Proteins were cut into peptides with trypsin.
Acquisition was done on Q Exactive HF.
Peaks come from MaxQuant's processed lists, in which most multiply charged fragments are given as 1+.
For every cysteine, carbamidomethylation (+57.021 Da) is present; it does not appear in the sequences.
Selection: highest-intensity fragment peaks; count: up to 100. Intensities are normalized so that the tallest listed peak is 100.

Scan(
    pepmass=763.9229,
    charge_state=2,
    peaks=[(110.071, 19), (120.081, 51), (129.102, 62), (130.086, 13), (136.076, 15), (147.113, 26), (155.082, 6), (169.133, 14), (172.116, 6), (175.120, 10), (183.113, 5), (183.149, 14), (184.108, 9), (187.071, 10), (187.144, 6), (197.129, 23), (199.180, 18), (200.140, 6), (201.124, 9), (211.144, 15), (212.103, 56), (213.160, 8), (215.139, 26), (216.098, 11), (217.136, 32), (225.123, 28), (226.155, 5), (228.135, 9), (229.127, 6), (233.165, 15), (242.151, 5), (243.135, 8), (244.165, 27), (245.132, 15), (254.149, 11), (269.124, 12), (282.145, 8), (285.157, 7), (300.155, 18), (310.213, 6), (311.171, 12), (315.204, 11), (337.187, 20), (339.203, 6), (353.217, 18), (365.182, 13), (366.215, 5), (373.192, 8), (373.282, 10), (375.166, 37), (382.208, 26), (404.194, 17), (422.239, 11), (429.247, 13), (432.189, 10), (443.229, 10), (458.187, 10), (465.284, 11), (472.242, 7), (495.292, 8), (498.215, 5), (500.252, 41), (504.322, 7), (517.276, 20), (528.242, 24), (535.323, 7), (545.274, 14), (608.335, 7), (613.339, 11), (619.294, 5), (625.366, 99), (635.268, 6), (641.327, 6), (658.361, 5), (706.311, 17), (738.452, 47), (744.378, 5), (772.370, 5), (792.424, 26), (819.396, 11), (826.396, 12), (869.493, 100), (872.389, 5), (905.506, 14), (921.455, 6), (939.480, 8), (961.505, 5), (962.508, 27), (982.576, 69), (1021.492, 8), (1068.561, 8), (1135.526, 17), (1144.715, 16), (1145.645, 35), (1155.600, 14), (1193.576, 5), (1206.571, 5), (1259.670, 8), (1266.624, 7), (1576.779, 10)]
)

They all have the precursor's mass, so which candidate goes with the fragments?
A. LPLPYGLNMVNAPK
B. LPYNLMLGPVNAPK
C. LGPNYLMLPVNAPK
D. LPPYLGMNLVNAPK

C; LGPNYLMLPVNAPK. Matched fragment ions of the b and y series: 5 for A, 6 for B, 13 for C and 5 for D.

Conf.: 99%
Annotated peaks:
869.493	y8
625.366	y6
982.576	y9
129.102	y1-18
738.452	y7
375.166	internal-PNY
1145.645	y10
244.165	y2
382.208	b4
147.113	y1
528.242	b5-17
517.276	a5
136.076	imm(Y)
545.274	b5
130.086	y1-17
365.182	b4-17
429.247	y4
311.171	internal-PVN
269.124	internal-GPN
315.204	y3
432.189	internal-GPNY
1259.670	y11
608.335	y6-17
285.157	internal-VNA
310.213	internal-LPV
641.327	b6-17
619.294	internal-PNYLM
772.370	b7-17
658.361	b6
226.155	y2-18